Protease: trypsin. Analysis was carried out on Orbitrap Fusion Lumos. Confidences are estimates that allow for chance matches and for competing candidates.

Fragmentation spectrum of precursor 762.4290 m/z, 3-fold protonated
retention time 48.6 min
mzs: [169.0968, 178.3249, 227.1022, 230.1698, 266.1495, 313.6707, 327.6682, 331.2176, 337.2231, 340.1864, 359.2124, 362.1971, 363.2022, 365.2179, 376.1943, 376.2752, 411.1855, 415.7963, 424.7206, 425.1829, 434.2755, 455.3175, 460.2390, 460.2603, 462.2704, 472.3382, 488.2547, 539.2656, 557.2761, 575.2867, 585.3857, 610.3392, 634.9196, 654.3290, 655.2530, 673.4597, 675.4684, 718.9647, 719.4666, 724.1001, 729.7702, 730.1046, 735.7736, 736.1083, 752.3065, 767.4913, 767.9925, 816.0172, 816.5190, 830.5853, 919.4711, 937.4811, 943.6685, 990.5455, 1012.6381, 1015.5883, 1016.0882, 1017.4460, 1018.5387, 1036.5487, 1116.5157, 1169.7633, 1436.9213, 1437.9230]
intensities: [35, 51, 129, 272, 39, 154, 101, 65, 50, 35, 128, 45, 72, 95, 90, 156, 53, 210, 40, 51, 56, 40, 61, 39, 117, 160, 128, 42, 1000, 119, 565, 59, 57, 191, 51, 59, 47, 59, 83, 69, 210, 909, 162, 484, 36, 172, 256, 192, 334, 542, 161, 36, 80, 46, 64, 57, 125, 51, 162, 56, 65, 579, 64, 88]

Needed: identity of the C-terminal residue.
K = lysine.

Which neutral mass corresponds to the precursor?
The m/z less the proton mass (1.00728), all multiplied by 3, is 2284.265 Da.

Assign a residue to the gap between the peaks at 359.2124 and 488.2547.
The gap is 129.0423, which matches glutamate (E), residue mass 129.0426.

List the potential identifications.
1) [TMT6plex]-EES[Phospho]PPPAVPEIPK[TMT6plex]K[TMT6plex], 0.99

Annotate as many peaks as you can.
b3-H3PO4: 557.2761
y6: 1169.7633
y6²⁺: 585.3857
y3: 830.5853
y11²⁺ iso1: 816.5190
cleaved tag: 230.1698
y10²⁺ iso1: 767.9925
y3²⁺: 415.7963
precursor-H3PO4³⁺: 729.7702
y11²⁺: 816.0172
b4-H3PO4: 654.3290
y10²⁺: 767.4913
b8-H3PO4: 1018.5387
b7-H3PO4: 919.4711
y4²⁺: 472.3382
y1: 376.2752
int. PE: 227.1022
b2: 488.2547
b1: 359.2124
int. PPPAV: 462.2704
int. PPAV: 365.2179
y9 iso1: 1437.9230
y9²⁺ iso1: 719.4666
y4: 943.6685
int. PPPA: 363.2022
b8: 1116.5157
a1: 331.2176
y9: 1436.9213
y9²⁺: 718.9647
y7²⁺: 634.9196
b3: 655.2530
b7: 1017.4460
int. PK[TMT6plex]: 455.3175
a2: 460.2603
int. PPA: 266.1495
b4: 752.3065
int. PEI: 340.1864
int. PA: 169.0968

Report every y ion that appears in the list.
y1, y3, y4, y6, y7, y9, y10 and y11.

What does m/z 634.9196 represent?
At m/z 634.9196: y7²⁺, corresponding to the last 7 residues (VPEIPKK), charge 2+.